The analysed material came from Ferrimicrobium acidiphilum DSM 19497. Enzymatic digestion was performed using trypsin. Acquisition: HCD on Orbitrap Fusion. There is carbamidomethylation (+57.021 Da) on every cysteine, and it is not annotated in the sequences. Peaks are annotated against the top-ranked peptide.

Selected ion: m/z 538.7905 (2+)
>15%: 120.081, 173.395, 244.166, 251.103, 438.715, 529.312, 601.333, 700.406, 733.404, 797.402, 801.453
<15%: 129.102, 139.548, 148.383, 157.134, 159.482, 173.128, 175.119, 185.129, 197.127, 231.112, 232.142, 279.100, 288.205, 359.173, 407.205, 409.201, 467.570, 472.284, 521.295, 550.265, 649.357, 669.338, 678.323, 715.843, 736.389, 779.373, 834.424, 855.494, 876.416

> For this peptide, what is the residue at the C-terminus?
R, arginine.

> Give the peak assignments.
- 120.081: Imm-F
- 175.119: y1+
- 288.205: y2+
- 359.173: b4-H2O+
- 601.333: y5+
- 700.406: y6+
- 801.453: y7+

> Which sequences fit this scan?
GAFTVPSELR [near certain]

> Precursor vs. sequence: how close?
Compared with the calculated m/z (538.7904), the error amounts to +0.2 ppm.

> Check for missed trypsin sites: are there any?
Zero.

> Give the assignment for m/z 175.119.
The peak at m/z 175.119 is the ion y1+, which here means the last residue (R), charge 1+.

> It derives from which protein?
Uncharacterized protein (FEAC_04950, A0A0D8FYR8), residues 191 to 200.